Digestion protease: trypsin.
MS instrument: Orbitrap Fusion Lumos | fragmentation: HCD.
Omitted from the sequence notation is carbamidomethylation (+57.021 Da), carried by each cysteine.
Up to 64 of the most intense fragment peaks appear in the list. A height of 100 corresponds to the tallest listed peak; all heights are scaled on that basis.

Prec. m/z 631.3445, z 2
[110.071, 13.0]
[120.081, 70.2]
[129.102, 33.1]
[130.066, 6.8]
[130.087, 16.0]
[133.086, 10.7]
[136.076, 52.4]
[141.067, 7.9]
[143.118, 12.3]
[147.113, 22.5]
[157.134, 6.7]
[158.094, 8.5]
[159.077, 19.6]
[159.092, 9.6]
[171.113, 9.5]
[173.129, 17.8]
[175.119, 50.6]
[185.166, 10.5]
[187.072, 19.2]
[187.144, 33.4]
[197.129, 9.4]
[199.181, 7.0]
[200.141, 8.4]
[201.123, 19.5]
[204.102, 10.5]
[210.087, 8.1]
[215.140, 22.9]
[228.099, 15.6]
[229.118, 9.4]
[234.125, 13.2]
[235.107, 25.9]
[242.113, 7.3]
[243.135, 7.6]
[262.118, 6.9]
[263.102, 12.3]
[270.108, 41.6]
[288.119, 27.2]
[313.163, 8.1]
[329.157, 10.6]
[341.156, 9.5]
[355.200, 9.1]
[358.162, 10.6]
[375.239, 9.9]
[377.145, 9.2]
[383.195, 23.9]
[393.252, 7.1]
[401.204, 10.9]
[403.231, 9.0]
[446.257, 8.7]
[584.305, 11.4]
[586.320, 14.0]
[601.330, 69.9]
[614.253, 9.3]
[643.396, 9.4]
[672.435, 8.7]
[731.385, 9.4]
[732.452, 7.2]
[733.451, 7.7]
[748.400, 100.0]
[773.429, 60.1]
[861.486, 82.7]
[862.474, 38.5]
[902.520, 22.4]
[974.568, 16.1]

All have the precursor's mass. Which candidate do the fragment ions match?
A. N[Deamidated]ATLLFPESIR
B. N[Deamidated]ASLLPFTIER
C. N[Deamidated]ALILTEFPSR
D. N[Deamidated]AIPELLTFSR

A fits best.

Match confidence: very strong, 99%
Fragment ions: 120.081: F immonium, 158.094: y(1)-NH3, 159.077: a(2), 173.129: internal SI-CO, 175.119: y(1), 187.072: b(2), 187.144: internal TL-CO, 197.129: internal TL-H2O, 201.123: internal SI, 215.140: internal TL, 270.108: b(3)-H2O, 288.119: b(3), 375.239: y(3), 383.195: b(4)-H2O, 401.204: b(4), 584.305: y(5)-NH3, 601.330: y(5), 748.400: y(6), 861.486: y(7), 974.568: y(8)